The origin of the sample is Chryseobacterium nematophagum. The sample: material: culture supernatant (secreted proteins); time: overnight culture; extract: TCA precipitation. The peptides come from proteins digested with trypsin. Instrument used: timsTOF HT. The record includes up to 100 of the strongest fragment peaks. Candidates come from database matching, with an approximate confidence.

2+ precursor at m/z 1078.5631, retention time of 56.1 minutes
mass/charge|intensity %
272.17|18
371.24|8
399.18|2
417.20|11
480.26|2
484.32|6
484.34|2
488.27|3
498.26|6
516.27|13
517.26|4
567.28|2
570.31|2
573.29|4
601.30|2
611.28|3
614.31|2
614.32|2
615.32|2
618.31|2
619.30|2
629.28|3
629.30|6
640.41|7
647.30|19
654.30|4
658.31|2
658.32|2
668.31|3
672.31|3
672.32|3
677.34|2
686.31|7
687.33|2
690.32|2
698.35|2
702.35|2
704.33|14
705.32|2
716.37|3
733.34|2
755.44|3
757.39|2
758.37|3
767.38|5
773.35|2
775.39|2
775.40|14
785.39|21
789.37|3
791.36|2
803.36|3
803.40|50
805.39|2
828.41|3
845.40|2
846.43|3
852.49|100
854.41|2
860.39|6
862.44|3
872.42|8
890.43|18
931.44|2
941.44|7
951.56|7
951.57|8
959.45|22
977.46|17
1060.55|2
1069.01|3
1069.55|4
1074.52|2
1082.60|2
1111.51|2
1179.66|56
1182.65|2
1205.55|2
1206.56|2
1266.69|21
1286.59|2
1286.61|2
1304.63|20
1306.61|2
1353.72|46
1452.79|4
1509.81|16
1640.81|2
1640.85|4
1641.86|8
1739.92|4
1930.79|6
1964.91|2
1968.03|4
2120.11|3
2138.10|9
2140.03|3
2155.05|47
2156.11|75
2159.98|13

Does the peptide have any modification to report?
No, none.

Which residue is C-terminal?
Arginine, i.e. R.

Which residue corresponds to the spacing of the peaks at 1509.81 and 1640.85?
The spacing comes out at 131.04. That corresponds to methionine (M), residue mass 131.04.

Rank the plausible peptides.
STLDVMGVSSPMVPDGVLVPR 99%

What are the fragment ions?
272.17 is y2; 371.24 is y3; 399.18 is b4-H2O; 417.20 is b4; 484.32 is y4; 488.27 is a5; 498.26 is b5-H2O; 516.27 is b5; 629.30 is b6-H2O; 640.41 is y6; 647.30 is b6; 686.31 is b7-H2O; 704.33 is b7; 755.44 is y7; 775.40 is a8; 785.39 is b8-H2O; 803.40 is b8; 852.49 is y8; 862.44 is a9; 872.42 is b9-H2O; 890.43 is b9; 951.56 is y9; 959.45 is b10-H2O; 977.46 is b10; 1069.55 is precursor-H2O^2+; 1074.52 is b11; 1082.60 is y10; 1179.66 is y11; 1205.55 is b12; 1206.56 is b12 isotope; 1266.69 is y12; 1286.61 is b13-H2O; 1304.63 is b13; 1353.72 is y13; 1452.79 is y14; 1509.81 is y15; 1640.85 is y16; 1739.92 is y17; 1968.03 is y19; 2156.11 is precursor
Further peaks fit a co-eluting peptide: TTVTDNTLSLQGMEVSMTTK/2 at m/z 1079.03, with 567.28 is y5; 733.34 is b7; 846.43 is b8; 1111.51 is y10